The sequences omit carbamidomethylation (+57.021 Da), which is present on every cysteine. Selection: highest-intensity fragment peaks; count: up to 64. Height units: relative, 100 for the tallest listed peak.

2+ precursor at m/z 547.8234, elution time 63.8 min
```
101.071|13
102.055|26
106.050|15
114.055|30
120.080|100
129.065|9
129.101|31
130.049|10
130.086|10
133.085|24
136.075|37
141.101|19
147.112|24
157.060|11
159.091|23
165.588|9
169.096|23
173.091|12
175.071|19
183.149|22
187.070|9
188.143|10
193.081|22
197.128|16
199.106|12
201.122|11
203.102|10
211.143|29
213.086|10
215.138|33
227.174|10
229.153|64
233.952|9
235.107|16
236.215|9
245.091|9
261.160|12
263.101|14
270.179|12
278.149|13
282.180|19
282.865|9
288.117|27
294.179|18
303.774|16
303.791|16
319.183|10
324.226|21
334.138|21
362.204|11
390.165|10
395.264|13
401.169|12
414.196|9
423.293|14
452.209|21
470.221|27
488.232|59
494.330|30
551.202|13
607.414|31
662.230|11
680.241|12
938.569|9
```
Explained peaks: y1 at 106.050, a2 at 141.101, b2 at 169.096, y2-18 at 175.071, y2 at 193.081, b3 at 282.180, internal-PLL at 324.226, b4 at 395.264, internal-PLLV at 423.293, y5-18 at 470.221, y5 at 488.232, b5 at 494.330, b6 at 607.414
Likeliest peptide: APLLVIPPTSS
Chance of being right: 99%
Mods: none | Molecular formula: C51H87N11O15 | Theoretical neutral mass: 1093.6383 Da | Mass error: -5.5 ppm | Backbone bonds with an ion: 7 of 10 | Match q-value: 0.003 | Protein match: Aminopeptidase W07G4.4 (LOC116302420, A0A6P8IMG4) | Position in protein: 108-118 | Observed mass: 1093.632 Da | Order not fixed by the main ion series: A1-P2, P7-T9

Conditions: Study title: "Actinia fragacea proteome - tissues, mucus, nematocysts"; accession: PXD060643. Species of origin: Actinia fragacea. Sample details: extract: SDT buffer protein extract, trypsin digest. The digest was prepared with trypsin. The peptide ions were fragmented by HCD; the mass spectrometer was Q Exactive HF.